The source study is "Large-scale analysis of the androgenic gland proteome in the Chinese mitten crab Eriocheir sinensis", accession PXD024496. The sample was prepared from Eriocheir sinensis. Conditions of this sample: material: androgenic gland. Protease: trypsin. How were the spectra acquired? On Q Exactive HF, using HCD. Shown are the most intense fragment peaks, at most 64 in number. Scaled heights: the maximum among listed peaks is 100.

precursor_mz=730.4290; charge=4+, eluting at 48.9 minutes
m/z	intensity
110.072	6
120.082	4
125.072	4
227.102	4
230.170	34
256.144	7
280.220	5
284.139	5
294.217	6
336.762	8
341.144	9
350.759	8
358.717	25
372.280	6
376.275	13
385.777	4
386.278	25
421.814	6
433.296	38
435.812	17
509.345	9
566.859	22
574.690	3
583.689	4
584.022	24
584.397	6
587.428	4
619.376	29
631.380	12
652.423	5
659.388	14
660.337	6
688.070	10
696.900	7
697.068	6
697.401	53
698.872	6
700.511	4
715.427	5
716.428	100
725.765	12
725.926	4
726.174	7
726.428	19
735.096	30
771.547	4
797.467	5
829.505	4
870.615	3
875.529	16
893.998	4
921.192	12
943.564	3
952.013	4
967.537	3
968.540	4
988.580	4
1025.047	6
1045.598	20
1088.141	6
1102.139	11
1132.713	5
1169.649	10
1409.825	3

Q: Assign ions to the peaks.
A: immonium F (120.082); int. PE (227.102); whole tag (230.170); int. PW-CO (256.144); int. PW (284.139); b1²⁺ (294.217); int. PEN (341.144); b2²⁺ (350.759); y4²⁺ (358.717); y1 (376.275); b3²⁺ (386.278); y2 (433.296); b4²⁺ (435.812); b5²⁺ (509.345); b6²⁺ (566.859); b9³⁺ (584.022); b1 (587.428); y3 (619.376); b7²⁺ (631.380); b11³⁺ (659.388); b8²⁺ (696.900); b12³⁺ (697.401); b2 (700.511); y4 (716.428); precursor-H2O⁴⁺ (725.926); precursor-NH3⁴⁺ (726.174); precursor-NH3⁴⁺ M+1 (726.428); b13³⁺ (735.096); b3 (771.547); y5 (829.505); b4 (870.615); b9²⁺ (875.529); y11²⁺ (893.998); b11²⁺ (988.580); y13²⁺ (1025.047); b12²⁺ (1045.598); b13²⁺ (1102.139); b6 (1132.713); y8 (1169.649)

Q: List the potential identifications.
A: [+229.1629]-K[+229.1629]IAVFN[+0.9840]EMK[+229.1629]PENIPWGK[+229.1629] (99%)

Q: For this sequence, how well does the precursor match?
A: By calculation the m/z is 730.4301, which means an error of -1.4 ppm.

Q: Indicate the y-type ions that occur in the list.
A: y1, y2, y3, y4, y5, y8, y11 and y13.

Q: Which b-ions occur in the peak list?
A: b1, b2, b3, b4, b5, b6, b7, b8, b9, b11, b12 and b13.

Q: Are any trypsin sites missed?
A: The sequence shows 1: after K1.